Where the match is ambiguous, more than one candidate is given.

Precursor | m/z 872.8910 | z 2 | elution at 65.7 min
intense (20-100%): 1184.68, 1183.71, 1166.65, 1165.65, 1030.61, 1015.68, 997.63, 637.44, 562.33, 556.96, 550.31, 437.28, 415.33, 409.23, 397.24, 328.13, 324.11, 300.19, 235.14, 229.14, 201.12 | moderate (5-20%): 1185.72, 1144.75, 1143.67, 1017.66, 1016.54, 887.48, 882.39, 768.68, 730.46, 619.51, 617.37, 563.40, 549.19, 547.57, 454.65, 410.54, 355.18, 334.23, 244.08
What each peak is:
- y5, 562.33
- b11, 1183.71
- y2, 235.14
- b9-H2O, 997.63
- b11 13C, 1184.68
- b9, 1015.68
- b4-NH3, 437.28
- b11-H2O, 1165.65
- b5-NH3, 550.31
- b6-NH3, 637.44
- b3-NH3, 324.11
- y3, 334.23
- b9 13C, 1016.54
- y7, 730.46
- y5 13C, 563.40
- b8-H2O, 882.39
Best match: QPDLLSMDDPAPMVSE
ID confidence: highly likely, 90%
Modifications: none; Monoisotopic mass: 1743.7695 Da; Mass error: -1.2 ppm; Explained intensity: 45%; Cleavages seen: 4 of 15; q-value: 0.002; Observed mass: 1743.767 Da; Peptide ends: one end was not made by the enzyme

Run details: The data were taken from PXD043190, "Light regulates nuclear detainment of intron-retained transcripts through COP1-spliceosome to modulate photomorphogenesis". This sample is of Arabidopsis thaliana origin. Conditions of this sample: genotype: DCS4 overexpression (Flag tag); treatment: immunoprecipitation bait DCS4 (Flag tag). The sample was digested using trypsin. Acquisition: HCD on Orbitrap Fusion. Fragments were measured at unit resolution, so match them within 0.5 m/z.